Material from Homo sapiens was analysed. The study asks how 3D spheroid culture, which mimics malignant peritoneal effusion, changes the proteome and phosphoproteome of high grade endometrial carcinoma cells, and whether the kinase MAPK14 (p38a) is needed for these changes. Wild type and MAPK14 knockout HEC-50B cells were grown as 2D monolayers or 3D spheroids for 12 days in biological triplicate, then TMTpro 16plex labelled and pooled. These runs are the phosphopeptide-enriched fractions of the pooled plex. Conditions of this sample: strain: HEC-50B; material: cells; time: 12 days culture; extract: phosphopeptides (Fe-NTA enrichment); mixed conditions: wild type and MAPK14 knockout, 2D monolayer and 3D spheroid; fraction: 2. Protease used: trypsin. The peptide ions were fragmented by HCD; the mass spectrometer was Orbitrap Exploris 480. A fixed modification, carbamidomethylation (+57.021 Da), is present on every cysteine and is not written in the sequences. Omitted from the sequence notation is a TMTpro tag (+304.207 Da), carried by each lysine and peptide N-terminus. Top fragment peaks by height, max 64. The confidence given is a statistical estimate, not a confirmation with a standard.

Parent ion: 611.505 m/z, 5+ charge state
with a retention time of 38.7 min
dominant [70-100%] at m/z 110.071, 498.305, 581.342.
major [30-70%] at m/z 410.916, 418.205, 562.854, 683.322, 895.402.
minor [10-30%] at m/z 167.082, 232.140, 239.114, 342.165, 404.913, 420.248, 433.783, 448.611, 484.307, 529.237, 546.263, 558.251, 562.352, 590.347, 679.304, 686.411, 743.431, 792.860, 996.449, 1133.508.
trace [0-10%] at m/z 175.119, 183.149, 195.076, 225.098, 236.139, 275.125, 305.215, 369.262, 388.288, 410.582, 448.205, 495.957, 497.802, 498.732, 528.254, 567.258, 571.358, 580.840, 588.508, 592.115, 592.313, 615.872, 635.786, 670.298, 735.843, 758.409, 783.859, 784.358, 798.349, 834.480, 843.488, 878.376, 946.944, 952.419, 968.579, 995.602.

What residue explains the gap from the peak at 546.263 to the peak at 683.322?
Between the peaks lies a gap of 137.059, matching histidine (H), for which the residue mass is 137.059.

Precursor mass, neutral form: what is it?
Using (m/z − 1.00728) × 5, the mass is 3052.489 Da.

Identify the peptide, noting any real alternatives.
KEEPS[Phospho]PLNLSHHTPDHQGEGR
Probability: 0.99
Other candidates: nothing close

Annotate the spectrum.
175.119 → y1 +R
232.140 → y2 +G
418.205 → y4 +GE
546.263 → y5 +Q
683.322 → y6 +H
342.165 → y6^2+
798.349 → y7 +D
895.402 → y8 +P
448.205 → y8^2+
996.449 → y9 +T
498.732 → y9^2+
1133.508 → y10 +H
567.258 → y10^2+
635.786 → y11^2+ +H
679.304 → y12^2+ +S
735.843 → y13^2+ +L
792.860 → y14^2+ +N
369.262 → b1^2+ +K
433.783 → b2^2+ +E
995.602 → b3 +E
498.305 → b3^2+
528.254 → y5-H2O
529.237 → y5-NH3
878.376 → y8-NH3
558.251 → y10-H2O^2+
670.298 → y12-H2O^2+
783.859 → y14-H2O^2+
784.358 → y14-NH3^2+
581.342 → b5-H3PO4^2+
686.411 → b7-H3PO4^2+
743.431 → b8-H3PO4^2+
843.488 → b10-H3PO4^2+
225.098 → int(SH)
239.114 → int(HT)
275.125 → int(HH)
110.071 → Imm-H
305.215 → cleaved tag

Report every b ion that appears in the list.
b1, b2 and b3.

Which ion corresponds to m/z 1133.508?
Assignment for m/z 1133.508: y10, i.e. the last 10 residues (HTPDHQGEGR), charge 1+.

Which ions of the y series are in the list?
y1, y2, y4, y5, y6, y7, y8, y9, y10, y11, y12, y13 and y14.

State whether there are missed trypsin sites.
1, located after K1.